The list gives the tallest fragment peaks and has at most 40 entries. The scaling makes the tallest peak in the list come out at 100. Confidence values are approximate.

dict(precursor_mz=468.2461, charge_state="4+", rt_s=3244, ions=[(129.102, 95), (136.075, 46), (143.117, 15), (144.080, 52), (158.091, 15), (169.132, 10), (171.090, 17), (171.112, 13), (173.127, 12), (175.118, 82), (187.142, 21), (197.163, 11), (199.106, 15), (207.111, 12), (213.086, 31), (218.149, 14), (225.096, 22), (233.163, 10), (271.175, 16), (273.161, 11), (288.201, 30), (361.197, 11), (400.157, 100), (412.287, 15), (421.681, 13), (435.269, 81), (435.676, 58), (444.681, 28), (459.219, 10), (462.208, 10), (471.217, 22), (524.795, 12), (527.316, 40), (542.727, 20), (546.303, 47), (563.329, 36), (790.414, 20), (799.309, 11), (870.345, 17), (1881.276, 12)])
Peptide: KLGLDPDTISHYNPTKA, probable
Modified residues: none
Elemental formula: C83H132N22O27
Error: -4.2 ppm
Intensity explained: 12%
Bond coverage: 4 of 16
Protein match: SpoVT-AbrB domain-containing protein (NITMOv2_3142, A0A0K2GF10)
Position in protein: 82-98
Order not shown by the fragments: K1-L4, P6-I9, S10-T15, K16-A17
Marked peaks: 136.08 imm Y; 218.15 y2; 361.20 b7-H2O^2+; 412.29 b4; 459.22 y8^2+; 527.32 b5

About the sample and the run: In terms of species, the sample is from Nitrospira moscoviensis. Conditions of this sample: run type: fraction series; strain: M-1; genome: NZ_CP011801.1; material: cells; medium: NOB mineral salts medium with nitrite; setting: membrane bioreactor, steady state; extract: soluble protein fraction, high pH reversed-phase fractionated; fraction: high pH fraction 5. Proteolysis: trypsin. Acquisition was done on Q Exactive.